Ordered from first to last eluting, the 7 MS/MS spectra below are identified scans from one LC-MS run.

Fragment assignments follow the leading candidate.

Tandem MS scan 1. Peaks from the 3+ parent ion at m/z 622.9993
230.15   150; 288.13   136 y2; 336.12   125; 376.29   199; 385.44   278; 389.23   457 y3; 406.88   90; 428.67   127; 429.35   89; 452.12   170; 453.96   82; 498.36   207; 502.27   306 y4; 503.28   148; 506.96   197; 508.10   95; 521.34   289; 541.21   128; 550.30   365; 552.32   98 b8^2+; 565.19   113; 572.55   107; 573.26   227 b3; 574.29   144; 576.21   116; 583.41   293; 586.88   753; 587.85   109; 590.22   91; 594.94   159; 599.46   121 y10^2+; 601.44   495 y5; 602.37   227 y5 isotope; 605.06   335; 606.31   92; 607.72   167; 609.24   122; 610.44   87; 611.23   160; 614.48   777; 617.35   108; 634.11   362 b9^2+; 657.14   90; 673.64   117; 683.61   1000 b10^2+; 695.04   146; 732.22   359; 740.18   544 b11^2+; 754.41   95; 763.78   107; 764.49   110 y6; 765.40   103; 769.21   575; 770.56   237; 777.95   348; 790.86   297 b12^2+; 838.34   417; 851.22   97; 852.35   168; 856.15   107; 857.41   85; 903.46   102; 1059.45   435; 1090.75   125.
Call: (+229.16)-VDEPVSC(+57.02)SYVLTIR
How sure: firm
Precursor error: +0.0 ppm
Bonds covered: 7 of 13
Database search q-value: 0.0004
Protein's organism: Mus musculus
Measured neutral mass: 1865.976 Da

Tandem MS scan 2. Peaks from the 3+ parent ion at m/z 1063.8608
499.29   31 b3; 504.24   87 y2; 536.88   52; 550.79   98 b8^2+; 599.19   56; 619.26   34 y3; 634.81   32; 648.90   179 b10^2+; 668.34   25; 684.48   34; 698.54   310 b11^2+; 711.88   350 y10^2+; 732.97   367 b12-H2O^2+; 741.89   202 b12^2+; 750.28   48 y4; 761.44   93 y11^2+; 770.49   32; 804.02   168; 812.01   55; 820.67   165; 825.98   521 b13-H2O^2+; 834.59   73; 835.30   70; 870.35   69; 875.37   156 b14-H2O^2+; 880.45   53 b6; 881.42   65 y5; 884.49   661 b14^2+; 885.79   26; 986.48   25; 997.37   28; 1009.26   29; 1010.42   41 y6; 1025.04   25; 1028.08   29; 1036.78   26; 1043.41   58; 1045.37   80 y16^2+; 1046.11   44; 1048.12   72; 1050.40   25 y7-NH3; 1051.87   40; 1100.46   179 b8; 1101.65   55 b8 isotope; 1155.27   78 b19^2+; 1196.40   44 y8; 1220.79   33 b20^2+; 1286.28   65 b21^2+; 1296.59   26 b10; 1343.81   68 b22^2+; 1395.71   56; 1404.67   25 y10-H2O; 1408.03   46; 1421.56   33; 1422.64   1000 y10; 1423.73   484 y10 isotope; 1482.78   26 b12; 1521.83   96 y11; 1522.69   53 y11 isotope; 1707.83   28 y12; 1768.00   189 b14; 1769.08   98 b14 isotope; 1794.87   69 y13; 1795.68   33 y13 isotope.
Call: (+229.16)-VAVHEDGYPVVSWVPEEGEMMDQK(+229.16)
How sure: firm
Precursor error: +1.3 ppm
Bonds covered: 14 of 23
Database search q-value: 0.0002
Protein's organism: Mus musculus
Measured neutral mass: 3188.561 Da

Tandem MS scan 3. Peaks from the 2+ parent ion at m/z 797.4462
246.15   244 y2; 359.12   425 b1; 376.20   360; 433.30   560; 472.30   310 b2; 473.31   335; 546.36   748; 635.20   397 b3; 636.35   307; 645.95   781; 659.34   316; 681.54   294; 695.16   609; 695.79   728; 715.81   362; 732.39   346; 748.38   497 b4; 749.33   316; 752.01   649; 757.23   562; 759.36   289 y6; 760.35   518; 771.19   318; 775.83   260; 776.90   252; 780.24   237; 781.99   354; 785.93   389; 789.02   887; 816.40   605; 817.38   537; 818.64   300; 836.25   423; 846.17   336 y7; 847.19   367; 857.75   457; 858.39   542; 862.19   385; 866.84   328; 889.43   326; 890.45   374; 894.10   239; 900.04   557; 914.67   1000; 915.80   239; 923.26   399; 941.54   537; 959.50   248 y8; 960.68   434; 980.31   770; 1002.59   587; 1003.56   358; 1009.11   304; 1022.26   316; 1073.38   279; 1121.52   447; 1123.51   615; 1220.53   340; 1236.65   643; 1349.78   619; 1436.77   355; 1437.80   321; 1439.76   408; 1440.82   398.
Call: (+229.16)-ELYLSWVVEAR
How sure: good
Precursor error: +0.8 ppm
Bonds covered: 6 of 10
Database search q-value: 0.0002
Protein's organism: Mus musculus
Measured neutral mass: 1592.878 Da

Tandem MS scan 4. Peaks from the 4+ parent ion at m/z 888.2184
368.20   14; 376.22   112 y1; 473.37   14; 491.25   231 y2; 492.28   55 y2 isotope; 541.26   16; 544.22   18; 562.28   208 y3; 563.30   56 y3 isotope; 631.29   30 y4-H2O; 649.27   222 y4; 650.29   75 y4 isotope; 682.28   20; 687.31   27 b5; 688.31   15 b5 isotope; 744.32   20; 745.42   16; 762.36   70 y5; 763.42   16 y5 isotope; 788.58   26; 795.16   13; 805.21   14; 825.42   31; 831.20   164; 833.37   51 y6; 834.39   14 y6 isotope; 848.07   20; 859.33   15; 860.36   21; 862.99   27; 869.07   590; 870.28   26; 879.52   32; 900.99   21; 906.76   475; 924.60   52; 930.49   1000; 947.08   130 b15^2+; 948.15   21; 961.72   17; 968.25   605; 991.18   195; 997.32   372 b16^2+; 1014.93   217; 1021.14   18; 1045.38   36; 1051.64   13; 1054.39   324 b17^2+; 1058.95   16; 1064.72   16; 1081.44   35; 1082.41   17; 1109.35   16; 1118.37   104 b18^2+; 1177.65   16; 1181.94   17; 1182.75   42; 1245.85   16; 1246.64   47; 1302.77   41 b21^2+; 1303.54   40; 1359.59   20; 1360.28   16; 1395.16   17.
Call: (+229.16)-SEAAVPPWVESHDEETIQQQILALSADK(+229.16)
How sure: firm
Precursor error: +1.1 ppm
Bonds covered: 12 of 27
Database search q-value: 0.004
Protein's organism: Mus musculus
Measured neutral mass: 3548.844 Da

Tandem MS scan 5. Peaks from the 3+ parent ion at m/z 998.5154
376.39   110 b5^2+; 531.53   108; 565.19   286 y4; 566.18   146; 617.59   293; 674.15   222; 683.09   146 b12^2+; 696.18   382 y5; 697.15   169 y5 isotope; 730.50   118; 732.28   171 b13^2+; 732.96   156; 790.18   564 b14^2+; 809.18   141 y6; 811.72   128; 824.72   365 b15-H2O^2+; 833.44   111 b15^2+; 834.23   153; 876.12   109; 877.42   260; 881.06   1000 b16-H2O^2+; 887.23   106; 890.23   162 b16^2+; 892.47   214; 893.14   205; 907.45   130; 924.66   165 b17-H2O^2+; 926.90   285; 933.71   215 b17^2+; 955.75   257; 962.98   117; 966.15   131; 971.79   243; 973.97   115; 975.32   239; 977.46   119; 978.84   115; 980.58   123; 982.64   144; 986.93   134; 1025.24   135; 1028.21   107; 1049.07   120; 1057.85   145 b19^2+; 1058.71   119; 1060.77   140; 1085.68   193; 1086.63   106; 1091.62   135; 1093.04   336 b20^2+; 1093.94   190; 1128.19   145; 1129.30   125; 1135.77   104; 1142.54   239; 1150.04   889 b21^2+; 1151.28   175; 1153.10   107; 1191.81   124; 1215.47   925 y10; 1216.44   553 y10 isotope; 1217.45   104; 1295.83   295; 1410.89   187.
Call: (+229.16)-LGTLHGGLTATLVDSISTM(+15.99)ALMC(+57.02)TER
How sure: firm
Precursor error: +0.3 ppm
Bonds covered: 11 of 25
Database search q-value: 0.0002
Protein's organism: Mus musculus
Measured neutral mass: 2992.524 Da

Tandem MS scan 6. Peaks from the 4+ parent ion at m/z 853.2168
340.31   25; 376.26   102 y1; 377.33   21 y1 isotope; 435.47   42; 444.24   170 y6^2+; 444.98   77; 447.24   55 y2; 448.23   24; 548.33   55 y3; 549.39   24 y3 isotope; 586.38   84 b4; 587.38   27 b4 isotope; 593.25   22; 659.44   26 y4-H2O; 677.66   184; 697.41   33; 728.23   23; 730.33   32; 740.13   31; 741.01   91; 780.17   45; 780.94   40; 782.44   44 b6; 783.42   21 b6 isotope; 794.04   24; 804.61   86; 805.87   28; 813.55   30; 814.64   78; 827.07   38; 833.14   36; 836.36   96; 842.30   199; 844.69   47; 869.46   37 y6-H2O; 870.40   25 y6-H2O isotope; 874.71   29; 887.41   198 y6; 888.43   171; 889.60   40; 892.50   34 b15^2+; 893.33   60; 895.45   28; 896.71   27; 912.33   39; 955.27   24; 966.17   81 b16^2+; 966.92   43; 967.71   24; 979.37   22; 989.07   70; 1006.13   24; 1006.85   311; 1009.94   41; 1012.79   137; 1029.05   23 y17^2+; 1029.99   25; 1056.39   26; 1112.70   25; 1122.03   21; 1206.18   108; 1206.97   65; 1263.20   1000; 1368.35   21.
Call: (+229.16)-SVGIPVLC(+57.02)LNATDDVFSPSHAIPIETAK(+229.16)
How sure: firm
Precursor error: +0.4 ppm
Bonds covered: 9 of 27
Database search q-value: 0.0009
Protein's organism: Mus musculus
Measured neutral mass: 3408.838 Da

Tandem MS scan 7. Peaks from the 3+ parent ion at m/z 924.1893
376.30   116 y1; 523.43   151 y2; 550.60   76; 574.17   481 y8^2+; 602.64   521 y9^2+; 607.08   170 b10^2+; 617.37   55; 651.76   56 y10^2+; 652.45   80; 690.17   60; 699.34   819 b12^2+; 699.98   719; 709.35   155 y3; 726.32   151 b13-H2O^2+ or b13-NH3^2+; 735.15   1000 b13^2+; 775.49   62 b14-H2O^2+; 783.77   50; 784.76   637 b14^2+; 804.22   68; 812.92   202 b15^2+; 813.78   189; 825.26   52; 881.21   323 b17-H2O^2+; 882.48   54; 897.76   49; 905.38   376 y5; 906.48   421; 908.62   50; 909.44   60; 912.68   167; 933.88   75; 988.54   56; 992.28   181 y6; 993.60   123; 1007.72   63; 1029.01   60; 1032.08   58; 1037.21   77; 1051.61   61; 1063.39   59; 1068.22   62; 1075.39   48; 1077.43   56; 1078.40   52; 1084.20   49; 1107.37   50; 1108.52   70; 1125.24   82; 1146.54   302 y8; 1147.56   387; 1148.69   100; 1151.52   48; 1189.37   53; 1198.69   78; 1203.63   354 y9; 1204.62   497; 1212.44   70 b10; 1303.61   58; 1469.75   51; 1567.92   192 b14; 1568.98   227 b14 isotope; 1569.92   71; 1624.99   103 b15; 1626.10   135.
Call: (+229.16)-LGVGETLEALNAAVGPGSPVWFK(+229.16)
How sure: firm
Precursor error: -0.4 ppm
Bonds covered: 10 of 22
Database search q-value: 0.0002
Protein's organism: Mus musculus
Measured neutral mass: 2769.546 Da

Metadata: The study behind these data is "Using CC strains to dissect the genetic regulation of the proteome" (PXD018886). Organism of origin: Mus musculus. Sample conditions: material: liver; strain: Collaborative Cross inbred strains (mixed); mixed: 10 Collaborative Cross mice of both sexes plus pooled reference channel. Protease: trypsin. Setup: Orbitrap Fusion Lumos, CID. MS2 resolution: low (0.5 m/z tolerance).